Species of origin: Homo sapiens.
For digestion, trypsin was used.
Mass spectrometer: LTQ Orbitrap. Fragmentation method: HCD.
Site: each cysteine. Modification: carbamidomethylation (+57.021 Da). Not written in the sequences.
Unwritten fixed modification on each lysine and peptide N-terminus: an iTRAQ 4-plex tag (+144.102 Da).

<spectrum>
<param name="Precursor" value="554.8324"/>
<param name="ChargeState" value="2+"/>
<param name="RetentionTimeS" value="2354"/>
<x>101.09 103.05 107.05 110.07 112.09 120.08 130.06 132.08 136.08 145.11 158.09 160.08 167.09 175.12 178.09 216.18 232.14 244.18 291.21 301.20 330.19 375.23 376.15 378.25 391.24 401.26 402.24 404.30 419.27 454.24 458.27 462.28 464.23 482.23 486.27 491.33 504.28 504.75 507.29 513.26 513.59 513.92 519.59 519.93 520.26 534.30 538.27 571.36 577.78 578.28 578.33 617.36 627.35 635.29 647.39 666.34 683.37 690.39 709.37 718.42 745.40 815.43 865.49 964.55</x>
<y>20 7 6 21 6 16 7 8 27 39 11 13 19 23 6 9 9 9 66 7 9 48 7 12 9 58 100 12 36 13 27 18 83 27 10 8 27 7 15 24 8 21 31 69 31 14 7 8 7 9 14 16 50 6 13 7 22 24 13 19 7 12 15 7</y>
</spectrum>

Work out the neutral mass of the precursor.
Subtract 1.00728 from the m/z and multiply the result by 2: 1107.650 Da.

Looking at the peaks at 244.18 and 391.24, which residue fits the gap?
Delta = 147.06; match: phenylalanine (F) (residue mass 147.07).

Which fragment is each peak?
mz,ion
291.21,y1+
419.27,y2+
534.30,y3+
647.39,y4+
718.42,y5+
865.49,y6+
244.18,b1+
391.24,b2+
462.28,b3+
690.39,b5+
401.26,y2-H2O+
402.24,y2-NH3+
216.18,a1+
120.08,immonium F
145.11,whole tag

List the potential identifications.
VFALDQK
Match probability: 99%

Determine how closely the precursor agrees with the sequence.
Since the calculated m/z is 554.8339, the error works out to -2.6 ppm.

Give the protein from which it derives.
Complement C4-A (C4A, P0C0L4), residues 160 to 166 (not unique: other genes encoding it, 1).

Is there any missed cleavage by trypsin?
There are none.